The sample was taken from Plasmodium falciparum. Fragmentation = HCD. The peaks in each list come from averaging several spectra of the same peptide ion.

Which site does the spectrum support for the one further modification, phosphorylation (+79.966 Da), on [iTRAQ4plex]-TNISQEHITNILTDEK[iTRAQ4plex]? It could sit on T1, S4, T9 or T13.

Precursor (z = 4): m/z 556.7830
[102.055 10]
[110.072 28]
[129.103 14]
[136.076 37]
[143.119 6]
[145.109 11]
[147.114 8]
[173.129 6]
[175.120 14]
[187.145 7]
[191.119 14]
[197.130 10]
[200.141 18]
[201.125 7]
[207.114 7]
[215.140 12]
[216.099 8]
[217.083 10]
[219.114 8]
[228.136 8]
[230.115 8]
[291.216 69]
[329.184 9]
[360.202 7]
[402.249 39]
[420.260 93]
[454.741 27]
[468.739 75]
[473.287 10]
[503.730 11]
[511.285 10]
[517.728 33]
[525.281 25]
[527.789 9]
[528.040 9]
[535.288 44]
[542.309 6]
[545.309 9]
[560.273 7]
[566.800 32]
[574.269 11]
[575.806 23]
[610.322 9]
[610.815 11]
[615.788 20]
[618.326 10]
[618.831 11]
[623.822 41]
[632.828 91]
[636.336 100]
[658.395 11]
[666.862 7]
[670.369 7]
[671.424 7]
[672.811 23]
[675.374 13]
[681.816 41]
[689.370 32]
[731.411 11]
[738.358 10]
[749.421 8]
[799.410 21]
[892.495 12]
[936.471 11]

Fits S4, not T1: b2 at 360.202 and b3 at 473.287. Ion(s) b7++ at 517.728 and b8++ at 574.269: match for S4, no match for T9. There is a fit between b7++ at 517.728, y4 at 636.336 and b10++ at 681.816 and S4, and none between b7++ at 517.728, y4 at 636.336 and b10++ at 681.816 and T13. The modification is placed on S4, which gives [iTRAQ4plex]-TNIS[Phospho]QEHITNILTDEK[iTRAQ4plex].

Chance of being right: 0.98
Interpreted peaks: imm(E) at 102.055, imm(H) at 110.072, cleaved tag at 145.109, int IT-CO at 187.145, int IT-H2O at 197.130, int NI-CO at 200.141, int IT at 215.140, int TN at 216.099, int TD at 217.083, int NI at 228.136, y1 at 291.216, int ITN at 329.184, b2 at 360.202, y2-H2O at 402.249, y2 at 420.260, b7-H3PO4++ at 468.739, b3 at 473.287, b7++ at 517.728, b8-H3PO4++ at 525.281, y3 at 535.288, b4-H3PO4 at 542.309, b8++ at 574.269, b9-H3PO4++ at 575.806, b9-H2O++ at 615.788, y4-H2O at 618.326, b10-H3PO4++ at 632.828, y4 at 636.336, b5-H3PO4 at 670.369, b10-H2O++ at 672.811, b10++ at 681.816, b11-H3PO4++ at 689.370, y5-H2O at 731.411, b11++ at 738.358, y5 at 749.421, b6-H3PO4 at 799.410, b7-H3PO4 at 936.471